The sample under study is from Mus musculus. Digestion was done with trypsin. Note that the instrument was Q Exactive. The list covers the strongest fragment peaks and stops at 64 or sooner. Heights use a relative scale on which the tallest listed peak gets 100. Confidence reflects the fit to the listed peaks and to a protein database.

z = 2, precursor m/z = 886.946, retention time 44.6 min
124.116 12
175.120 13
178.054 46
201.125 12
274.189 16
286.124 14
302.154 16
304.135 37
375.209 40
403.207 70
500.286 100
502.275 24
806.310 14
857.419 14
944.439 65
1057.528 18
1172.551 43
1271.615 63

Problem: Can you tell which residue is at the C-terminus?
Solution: R = arginine.

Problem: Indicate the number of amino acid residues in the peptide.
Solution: 16 residues.

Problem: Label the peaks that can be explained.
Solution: 175.120 = y1 +R | 274.189 = y2 +V | 500.286 = y4 +PE | 857.419 = y7 +QND | 944.439 = y8 +S | 1057.528 = y9 +I | 1172.551 = y10 +D | 1271.615 = y11 +V | 201.125 = b2 +VT | 304.135 = b3 +C | 403.207 = b4 +V | 502.275 = b5 +V | 286.124 = b3-H2O | 375.209 = a4 | 302.154 = internal CVV

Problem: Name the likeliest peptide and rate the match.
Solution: VTCVVVDISQNDPEVR
P(correct): 0.99
Could also be: none found